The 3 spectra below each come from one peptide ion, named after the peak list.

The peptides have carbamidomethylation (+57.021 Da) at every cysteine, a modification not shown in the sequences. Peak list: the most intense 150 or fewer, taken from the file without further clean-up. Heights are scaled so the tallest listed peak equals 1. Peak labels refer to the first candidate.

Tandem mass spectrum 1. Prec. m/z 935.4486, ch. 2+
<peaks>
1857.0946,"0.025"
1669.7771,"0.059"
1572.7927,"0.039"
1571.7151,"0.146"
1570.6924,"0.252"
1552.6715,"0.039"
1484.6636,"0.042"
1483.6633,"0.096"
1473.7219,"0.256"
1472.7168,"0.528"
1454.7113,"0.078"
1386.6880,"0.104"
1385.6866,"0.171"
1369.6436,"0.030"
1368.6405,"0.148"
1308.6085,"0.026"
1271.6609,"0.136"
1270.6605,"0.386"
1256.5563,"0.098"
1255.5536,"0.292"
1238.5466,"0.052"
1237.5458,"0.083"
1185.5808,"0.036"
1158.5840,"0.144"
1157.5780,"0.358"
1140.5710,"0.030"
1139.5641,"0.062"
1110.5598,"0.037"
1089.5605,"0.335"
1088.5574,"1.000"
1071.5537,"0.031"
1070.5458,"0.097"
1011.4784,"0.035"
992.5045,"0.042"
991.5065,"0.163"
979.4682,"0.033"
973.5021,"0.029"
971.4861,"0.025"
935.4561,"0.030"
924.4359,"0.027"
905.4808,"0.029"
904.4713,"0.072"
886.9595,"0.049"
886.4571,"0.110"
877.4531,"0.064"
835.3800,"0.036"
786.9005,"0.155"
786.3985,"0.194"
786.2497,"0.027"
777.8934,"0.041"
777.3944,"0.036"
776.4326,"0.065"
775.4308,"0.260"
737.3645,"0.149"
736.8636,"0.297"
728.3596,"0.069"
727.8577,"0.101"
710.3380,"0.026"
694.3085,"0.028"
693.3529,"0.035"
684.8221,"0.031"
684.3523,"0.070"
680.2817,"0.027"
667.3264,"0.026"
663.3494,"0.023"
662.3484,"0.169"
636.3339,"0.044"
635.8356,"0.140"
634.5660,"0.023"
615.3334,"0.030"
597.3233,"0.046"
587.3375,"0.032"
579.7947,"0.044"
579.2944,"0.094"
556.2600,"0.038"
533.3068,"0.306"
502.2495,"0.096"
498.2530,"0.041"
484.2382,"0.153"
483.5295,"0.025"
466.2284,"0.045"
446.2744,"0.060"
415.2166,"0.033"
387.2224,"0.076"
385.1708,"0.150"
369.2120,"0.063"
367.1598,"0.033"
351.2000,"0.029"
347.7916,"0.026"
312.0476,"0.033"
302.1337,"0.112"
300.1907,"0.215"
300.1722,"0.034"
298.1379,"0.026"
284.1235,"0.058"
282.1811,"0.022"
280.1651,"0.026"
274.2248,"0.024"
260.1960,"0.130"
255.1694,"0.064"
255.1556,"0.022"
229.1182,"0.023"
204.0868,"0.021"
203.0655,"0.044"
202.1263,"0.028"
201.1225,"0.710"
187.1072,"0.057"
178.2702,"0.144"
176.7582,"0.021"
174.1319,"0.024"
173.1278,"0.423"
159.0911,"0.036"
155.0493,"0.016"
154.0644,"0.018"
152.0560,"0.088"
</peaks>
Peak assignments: 159.0911 is immonium W; 173.1278 is a_2; 174.1319 is a_2 isotope; 187.1072 is VS internal; 201.1225 is b_2; 202.1263 is b_2 isotope; 203.0655 is SD internal; 229.1182 is DL internal; 260.1960 is y_2; 282.1811 is b_3-H2O; 284.1235 is VSD-H2O internal; 300.1722 is WL internal; 300.1907 is b_3; 302.1337 is VSD internal; 369.2120 is b_4-H2O; 387.2224 is b_4; 415.2166 is LVSD internal; 446.2744 is y_3; 484.2382 is b_5-H2O; 502.2495 is b_5; 533.3068 is y_4; 556.2600 is PSELE internal; 579.2944 is y_10-H3PO4^2; 579.7947 is y_10-H3PO4^2 isotope; 587.3375 is a_6; 597.3233 is b_6-H2O; 615.3334 is b_6; 635.8356 is y_11-H3PO4^2; 636.3339 is y_11-H3PO4^2 isotope; 662.3484 is y_5; 663.3494 is y_5 isotope; 684.3523 is b_7-H3PO4; 684.8221 is y_11^2; 693.3529 is y_12-H3PO4^2; 736.8636 is y_13-H3PO4^2; 737.3645 is y_13-H3PO4^2 isotope; 775.4308 is y_6; 776.4326 is y_6 isotope; 786.3985 is y_14-H3PO4^2; 786.9005 is y_14-H3PO4^2 isotope; 835.3800 is y_14^2; 886.4571 is precursor-H3PO4^2; 886.9595 is precursor-H3PO4^2 isotope; 904.4713 is y_7; 905.4808 is y_7 isotope; 935.4561 is precursor^2; 973.5021 is y_8-H2O; 991.5065 is y_8; 992.5045 is y_8 isotope; 1070.5458 is y_9-H2O; 1071.5537 is y_9-H2O isotope; 1088.5574 is y_9; 1089.5605 is y_9 isotope; 1110.5598 is b_11-H3PO4; 1157.5780 is y_10-H3PO4; 1158.5840 is y_10-H3PO4 isotope; 1237.5458 is y_10-H2O; 1238.5466 is y_10-H2O isotope; 1255.5536 is y_10; 1256.5563 is y_10 isotope; 1270.6605 is y_11-H3PO4; 1271.6609 is y_11-H3PO4 isotope; 1368.6405 is y_11; 1369.6436 is y_11 isotope; 1385.6866 is y_12-H3PO4; 1386.6880 is y_12-H3PO4 isotope; 1472.7168 is y_13-H3PO4; 1473.7219 is y_13-H3PO4 isotope; 1483.6633 is y_12; 1484.6636 is y_12 isotope; 1570.6924 is y_13; 1571.7151 is y_13 isotope; 1669.7771 is y_14
Sequence: SLVSDLS[Phospho]PSELESWLK - 99%
PTMs: phosphorylation on S7
Explained intensity: 85%
Order not shown by the fragments: S1-L2, L15-K16

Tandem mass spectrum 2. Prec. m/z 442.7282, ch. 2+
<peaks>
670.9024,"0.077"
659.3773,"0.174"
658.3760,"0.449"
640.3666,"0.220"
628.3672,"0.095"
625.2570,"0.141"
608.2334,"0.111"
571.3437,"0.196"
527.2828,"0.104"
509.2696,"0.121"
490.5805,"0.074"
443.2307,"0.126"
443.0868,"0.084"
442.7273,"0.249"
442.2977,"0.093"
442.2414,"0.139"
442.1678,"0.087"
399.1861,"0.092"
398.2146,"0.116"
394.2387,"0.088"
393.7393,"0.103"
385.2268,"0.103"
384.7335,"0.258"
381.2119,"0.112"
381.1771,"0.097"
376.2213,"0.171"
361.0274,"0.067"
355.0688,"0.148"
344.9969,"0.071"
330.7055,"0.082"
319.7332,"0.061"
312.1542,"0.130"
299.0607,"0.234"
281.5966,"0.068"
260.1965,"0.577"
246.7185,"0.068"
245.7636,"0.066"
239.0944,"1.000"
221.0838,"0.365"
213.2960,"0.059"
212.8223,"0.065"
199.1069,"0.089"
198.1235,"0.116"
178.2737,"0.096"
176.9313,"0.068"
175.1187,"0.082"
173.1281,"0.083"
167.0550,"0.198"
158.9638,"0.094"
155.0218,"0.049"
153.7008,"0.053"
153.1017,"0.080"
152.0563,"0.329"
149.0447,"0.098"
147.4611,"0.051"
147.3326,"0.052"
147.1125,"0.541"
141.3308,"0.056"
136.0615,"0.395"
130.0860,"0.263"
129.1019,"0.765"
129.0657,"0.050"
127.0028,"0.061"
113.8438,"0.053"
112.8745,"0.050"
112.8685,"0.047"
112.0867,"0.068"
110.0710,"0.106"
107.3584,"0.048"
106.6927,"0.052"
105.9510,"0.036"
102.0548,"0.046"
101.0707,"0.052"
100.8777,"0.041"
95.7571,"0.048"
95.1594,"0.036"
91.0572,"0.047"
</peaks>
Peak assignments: 102.0548 is immonium E; 129.1019 is y_1-H2O; 130.0860 is y_1-NH3; 147.1125 is y_1; 198.1235 is b_2-H2O; 199.1069 is b_2-NH3; 260.1965 is y_2; 393.7393 is precursor-H3PO4^2; 394.2387 is precursor-H3PO4^2 isotope; 442.7273 is precursor^2; 443.2307 is precursor^2 isotope; 527.2828 is b_5-H3PO4; 571.3437 is y_5-H3PO4; 608.2334 is b_5-NH3; 625.2570 is b_5; 640.3666 is b_6-H3PO4; 658.3760 is y_6-H3PO4; 659.3773 is y_6-H3PO4 isotope
Sequence: KSS[Phospho]LEIK - 85%; or KS[Phospho]SLEIK - 15%
PTMs: phosphorylation on S3
Explained intensity: 39%
Order not shown by the fragments: K1-E5

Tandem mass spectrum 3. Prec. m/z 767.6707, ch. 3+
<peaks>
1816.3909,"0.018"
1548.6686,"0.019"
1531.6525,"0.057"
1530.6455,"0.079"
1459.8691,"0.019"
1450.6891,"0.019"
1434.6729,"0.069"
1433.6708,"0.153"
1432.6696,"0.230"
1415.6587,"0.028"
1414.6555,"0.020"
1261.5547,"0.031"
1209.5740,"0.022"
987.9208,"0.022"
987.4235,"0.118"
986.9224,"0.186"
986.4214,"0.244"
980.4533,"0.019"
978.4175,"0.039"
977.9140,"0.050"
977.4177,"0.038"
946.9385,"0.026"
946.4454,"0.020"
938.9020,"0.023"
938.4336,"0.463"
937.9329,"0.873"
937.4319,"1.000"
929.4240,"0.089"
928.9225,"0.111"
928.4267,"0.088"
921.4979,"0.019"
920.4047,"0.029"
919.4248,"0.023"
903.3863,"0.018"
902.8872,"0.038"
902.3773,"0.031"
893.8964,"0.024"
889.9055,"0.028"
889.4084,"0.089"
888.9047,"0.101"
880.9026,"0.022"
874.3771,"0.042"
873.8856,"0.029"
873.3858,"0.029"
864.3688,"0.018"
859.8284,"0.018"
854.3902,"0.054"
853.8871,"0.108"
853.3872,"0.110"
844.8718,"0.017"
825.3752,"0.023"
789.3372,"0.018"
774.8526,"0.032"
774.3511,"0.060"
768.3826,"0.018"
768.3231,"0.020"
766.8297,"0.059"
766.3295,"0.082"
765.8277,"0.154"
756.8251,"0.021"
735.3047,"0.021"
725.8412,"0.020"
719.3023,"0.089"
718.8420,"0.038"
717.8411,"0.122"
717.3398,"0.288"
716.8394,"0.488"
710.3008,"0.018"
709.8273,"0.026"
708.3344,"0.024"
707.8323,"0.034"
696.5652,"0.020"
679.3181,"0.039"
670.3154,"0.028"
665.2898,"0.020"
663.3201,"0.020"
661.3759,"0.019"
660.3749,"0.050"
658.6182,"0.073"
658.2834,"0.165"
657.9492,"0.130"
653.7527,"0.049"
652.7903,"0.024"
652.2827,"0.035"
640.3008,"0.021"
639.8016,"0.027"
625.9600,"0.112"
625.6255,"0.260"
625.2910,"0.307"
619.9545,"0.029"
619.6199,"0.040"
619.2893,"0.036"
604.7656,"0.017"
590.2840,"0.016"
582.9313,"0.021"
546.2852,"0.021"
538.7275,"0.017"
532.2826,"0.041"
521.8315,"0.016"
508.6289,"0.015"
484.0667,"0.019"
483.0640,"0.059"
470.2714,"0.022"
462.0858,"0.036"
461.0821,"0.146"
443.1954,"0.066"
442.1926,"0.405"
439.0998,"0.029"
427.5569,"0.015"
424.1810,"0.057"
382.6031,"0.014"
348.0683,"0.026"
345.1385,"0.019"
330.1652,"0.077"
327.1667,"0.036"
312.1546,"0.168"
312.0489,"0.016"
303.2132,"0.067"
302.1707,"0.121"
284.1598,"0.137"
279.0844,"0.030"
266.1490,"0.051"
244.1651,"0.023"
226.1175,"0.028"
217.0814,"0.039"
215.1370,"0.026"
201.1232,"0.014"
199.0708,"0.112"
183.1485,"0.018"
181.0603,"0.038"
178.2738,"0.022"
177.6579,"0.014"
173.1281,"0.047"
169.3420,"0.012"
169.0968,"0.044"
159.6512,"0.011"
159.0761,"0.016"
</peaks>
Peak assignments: 159.0761 is GT internal; 169.0968 is PA internal; 173.1281 is SI-CO internal; 199.0708 is b_2-H2O; 201.1232 is SI internal; 217.0814 is b_2; 226.1175 is PAG internal; 302.1707 is a_3; 303.2132 is y_2; 312.1546 is b_3-H2O; 327.1667 is PAGT internal; 330.1652 is b_3; 345.1385 is AGTD internal; 442.1926 is PAGTD internal; 443.1954 is PAGTD internal isotope; 532.2826 is y_4; 639.8016 is y_11-H3PO4^2; 640.3008 is y_11-H3PO4^2 isotope; 657.9492 is y_18^3; 658.2834 is y_18^3 isotope; 658.6182 is y_18^3 2nd isotope; 660.3749 is y_5; 661.3759 is y_5 isotope; 716.8394 is y_13-H3PO4^2; 717.3398 is y_13-H3PO4^2 isotope; 717.8411 is y_13-H3PO4^2 2nd isotope; 756.8251 is y_13-H2O^2; 765.8277 is y_13^2; 766.3295 is y_13^2 isotope; 766.8297 is y_13^2 2nd isotope; 774.3511 is y_14-H3PO4^2; 774.8526 is y_14-H3PO4^2 isotope; 853.3872 is y_16-H3PO4^2; 853.8871 is y_16-H3PO4^2 isotope; 854.3902 is y_16-H3PO4^2 2nd isotope; 888.9047 is y_17-H3PO4^2; 889.4084 is y_17-H3PO4^2 isotope; 889.9055 is y_17-H3PO4^2 2nd isotope; 902.3773 is y_16^2; 902.8872 is y_16^2 isotope; 903.3863 is y_16^2 2nd isotope; 937.4319 is y_18-H3PO4^2; 937.9329 is y_18-H3PO4^2 isotope; 938.4336 is y_18-H3PO4^2 2nd isotope; 977.4177 is y_18-H2O^2; 977.9140 is y_18-NH3^2; 978.4175 is y_18-NH3^2 isotope; 986.4214 is y_18^2; 986.9224 is y_18^2 isotope; 987.4235 is y_18^2 2nd isotope; 987.9208 is y_18^2 3rd isotope; 1209.5740 is y_10; 1432.6696 is y_13-H3PO4; 1433.6708 is y_13-H3PO4 isotope; 1434.6729 is y_13-H3PO4 2nd isotope; 1530.6455 is y_13; 1531.6525 is y_13 isotope
Sequence: [Acetyl]-SSIPAGTDPGS[Phospho]CGANFKNDRK - 99%
PTMs: acetylation on the N-terminus and phosphorylation on S11
Explained intensity: 70%
Order not shown by the fragments: S1-S2, P4-A5, G6-D8, P9-S11, C12-F16, N18-D19, R20-K21

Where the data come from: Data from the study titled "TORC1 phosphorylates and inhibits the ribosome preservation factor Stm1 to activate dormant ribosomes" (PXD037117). The study covers Saccharomyces cerevisiae and Homo sapiens. Experimental condition: extract: phosphopeptides (Fe(III)-IMAC enrichment). Analysis was carried out on Orbitrap Fusion Lumos.